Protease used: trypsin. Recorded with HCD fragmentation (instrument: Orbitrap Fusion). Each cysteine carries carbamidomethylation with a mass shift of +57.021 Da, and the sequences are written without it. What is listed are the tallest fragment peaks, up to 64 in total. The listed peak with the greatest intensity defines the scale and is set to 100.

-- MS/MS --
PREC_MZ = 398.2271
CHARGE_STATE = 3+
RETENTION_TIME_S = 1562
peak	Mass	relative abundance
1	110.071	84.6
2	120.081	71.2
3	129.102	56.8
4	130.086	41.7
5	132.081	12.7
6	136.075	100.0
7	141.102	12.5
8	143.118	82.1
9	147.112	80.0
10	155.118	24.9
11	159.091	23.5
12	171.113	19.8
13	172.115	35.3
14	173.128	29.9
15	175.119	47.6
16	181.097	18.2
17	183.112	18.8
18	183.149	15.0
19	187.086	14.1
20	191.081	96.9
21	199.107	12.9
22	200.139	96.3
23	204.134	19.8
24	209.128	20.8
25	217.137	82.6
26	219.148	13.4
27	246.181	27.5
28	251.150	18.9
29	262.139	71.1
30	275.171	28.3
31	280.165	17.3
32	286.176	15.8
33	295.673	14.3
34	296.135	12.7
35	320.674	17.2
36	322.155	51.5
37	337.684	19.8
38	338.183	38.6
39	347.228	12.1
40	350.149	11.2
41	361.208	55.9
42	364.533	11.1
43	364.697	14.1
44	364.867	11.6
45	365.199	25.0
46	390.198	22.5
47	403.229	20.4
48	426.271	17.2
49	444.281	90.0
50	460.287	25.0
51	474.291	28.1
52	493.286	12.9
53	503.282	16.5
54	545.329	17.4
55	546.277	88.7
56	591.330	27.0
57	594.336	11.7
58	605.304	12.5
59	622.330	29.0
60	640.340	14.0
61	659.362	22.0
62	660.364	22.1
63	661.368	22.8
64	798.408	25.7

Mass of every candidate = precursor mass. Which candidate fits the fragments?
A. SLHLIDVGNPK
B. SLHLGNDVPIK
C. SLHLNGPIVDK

Answer: C
Matched ions (b and y): 2 for A, 4 for B and 7 for C.

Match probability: 0.99
Matched peaks: 110.071 is immonium H, 129.102 is y1-H2O, 130.086 is y1-NH3, 147.112 is y1, 173.128 is a2, 183.112 is b2-H2O, 262.139 is y2, 286.176 is y5²⁺, 338.183 is b3, 361.208 is y3, 474.291 is y4, 594.336 is a6, 605.304 is b6-NH3, 622.330 is b6
Probable second peptide in the scan: NIGISAHIDAGK, 3+, precursor 399.22. Ions: 204.134 is y2, 275.171 is y3, 390.198 is y4, 503.282 is y5, 640.340 is y6, 798.408 is y8